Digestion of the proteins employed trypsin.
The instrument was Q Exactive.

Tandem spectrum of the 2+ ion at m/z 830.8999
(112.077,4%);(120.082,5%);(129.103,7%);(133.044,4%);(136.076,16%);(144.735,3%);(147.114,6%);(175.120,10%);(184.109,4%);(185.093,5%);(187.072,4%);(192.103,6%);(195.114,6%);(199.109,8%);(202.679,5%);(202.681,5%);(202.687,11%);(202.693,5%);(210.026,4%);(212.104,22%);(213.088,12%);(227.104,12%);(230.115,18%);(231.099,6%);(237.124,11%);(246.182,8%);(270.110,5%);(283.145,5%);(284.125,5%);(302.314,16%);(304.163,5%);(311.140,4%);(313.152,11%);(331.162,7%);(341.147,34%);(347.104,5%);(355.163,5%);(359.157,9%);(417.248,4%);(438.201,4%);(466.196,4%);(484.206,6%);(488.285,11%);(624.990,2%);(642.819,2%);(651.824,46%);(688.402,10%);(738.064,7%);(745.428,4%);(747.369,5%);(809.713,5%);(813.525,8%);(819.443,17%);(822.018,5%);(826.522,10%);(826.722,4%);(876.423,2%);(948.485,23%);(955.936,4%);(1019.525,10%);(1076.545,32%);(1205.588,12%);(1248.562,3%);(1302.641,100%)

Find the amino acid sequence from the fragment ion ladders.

For the precursor at m/z 830.8999 in charge state 2+, the neutral mass is 1659.785 Da.

We read the y series from the C-terminus, starting from water plus a proton (19.018):
y1 175.120: +156.102 = R
y2 304.163: +129.043 = E
y3 417.248: +113.085 = L/I
y4 488.285: +71.037 = A
y6 688.402: +200.117 = a gap (could be L/I + S, or T + V, in either order)
y7 819.443: +131.041 = M
y8 948.485: +129.042 = E
y9 1019.525: +71.040 = A
y10 1076.545: +57.020 = G
y11 1205.588: +129.043 = E
y12 1302.641: +97.053 = P
From the last y ion to the whole peptide (MH+): 358.15 = a gap, not read here

From the N-terminus, the b series, with one proton (1.007) as its origin:
b ion 230.115: +229.108 = a gap (could be Q + T, in either order)
b ion 359.157: +129.042 = E

The steps fix {229.108}EPEGAEM{200.117}ALER, where a mass stands for residues that they leave open. Leu and Ile weigh the same, so both are written L.

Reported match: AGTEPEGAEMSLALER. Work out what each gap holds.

229.108 Da is AGT, whose residues add up to 229.106.
200.117 Da is SL, whose residues add up to 200.116.
Total: 1659.777 Da calculated, 1659.785 Da from the precursor.

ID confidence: 99%
Annotation: {"175.120": "y1+", "187.072": "internal EG", "199.109": "internal EP-CO", "212.104": "b3-H2O+", "213.088": "internal TE-H2O", "227.104": "internal EP", "230.115": "b3+", "231.099": "internal TE", "284.125": "internal PEG", "304.163": "y2+", "331.162": "a4+", "341.147": "b4-H2O+", "355.163": "internal PEGA", "359.157": "b4+", "417.248": "y3+", "438.201": "b5-H2O+", "484.206": "internal PEGAE", "488.285": "y4+", "642.819": "y12-H2O++", "651.824": "y12++", "688.402": "y6+", "819.443": "y7+", "948.485": "y8+", "1019.525": "y9+", "1076.545": "y10+", "1205.588": "y11+", "1302.641": "y12+"}